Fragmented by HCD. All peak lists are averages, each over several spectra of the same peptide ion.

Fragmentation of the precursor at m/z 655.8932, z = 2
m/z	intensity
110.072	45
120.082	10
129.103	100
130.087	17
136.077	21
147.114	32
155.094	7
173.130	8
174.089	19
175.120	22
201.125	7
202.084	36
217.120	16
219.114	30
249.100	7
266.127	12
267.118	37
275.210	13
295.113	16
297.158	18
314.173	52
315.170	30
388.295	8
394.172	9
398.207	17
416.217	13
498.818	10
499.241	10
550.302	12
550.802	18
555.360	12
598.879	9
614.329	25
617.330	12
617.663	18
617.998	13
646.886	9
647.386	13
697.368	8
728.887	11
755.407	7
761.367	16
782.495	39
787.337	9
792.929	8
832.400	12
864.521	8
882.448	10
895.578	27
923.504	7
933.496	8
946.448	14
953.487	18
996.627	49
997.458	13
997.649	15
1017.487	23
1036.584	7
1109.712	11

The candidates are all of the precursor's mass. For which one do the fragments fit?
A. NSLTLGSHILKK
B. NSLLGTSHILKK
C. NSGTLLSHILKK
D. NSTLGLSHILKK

NSLTLGSHILKK, choice A. Count the b and y ions that match: 15 for A, 12 for B, 9 for C and 11 for D.

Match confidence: near certain, 99%
Peak annotations: 147.114 y1, 275.210 y2, 388.295 y3, 782.495 y7, 895.578 y8, 996.627 y9, 498.818 y9++, 1109.712 y10, 555.360 y10++, 598.879 y11++, 202.084 b2, 315.170 b3, 416.217 b4, 923.504 b9, 1036.584 b10, 129.103 y1-H2O, 130.087 y1-NH3, 297.158 b3-H2O, 398.207 b4-H2O, 174.089 a2, 647.386 precursor-NH3++, 173.130 int. SL-CO, 201.125 int. SL, 110.072 immonium H